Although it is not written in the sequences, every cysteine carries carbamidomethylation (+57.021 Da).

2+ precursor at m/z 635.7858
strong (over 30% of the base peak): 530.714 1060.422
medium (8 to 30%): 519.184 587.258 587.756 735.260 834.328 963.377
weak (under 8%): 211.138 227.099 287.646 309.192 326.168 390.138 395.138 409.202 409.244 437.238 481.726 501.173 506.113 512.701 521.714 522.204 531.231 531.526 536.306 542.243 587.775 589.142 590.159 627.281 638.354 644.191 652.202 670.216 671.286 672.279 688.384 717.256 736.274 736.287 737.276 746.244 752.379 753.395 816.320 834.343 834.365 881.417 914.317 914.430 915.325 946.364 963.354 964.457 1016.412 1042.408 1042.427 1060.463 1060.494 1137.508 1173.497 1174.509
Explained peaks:
390.138 → y2
519.184 → y3
735.260 → y5
834.328 → y6
963.377 → y7
1060.422 → y8
530.714 → y8^2+
1173.497 → y9
587.258 → y9^2+
437.238 → b4
536.306 → b5
752.379 → b7
881.417 → b8
501.173 → y3-H2O
717.256 → y5-H2O
816.320 → y6-H2O
1042.408 → y8-H2O
521.714 → y8-H2O^2+
522.204 → y8-NH3^2+
409.244 → a4
326.168 → internal PEV
542.243 → internal PEVTD
671.286 → internal PEVTDE
587.756 → y9^2+ M+1
1174.509 → y9 M+1
Best hit: PLPEVTDEY(+79.97)K (confidence 0.99)
Modified residues: phosphorylation on Y9; Elemental formula: C54H84N11O22P; Mass error: +3.2 ppm; Share of listed intensity explained: 83%; From protein: Lupus La protein (SSB, P05455); Location: 96-105; Species: Homo sapiens

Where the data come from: Derived from Homo sapiens. Sample details: strain: HEK293T; material: cell lysate; extract: TiO2 phosphopeptide enrichment. Digestion enzyme: trypsin.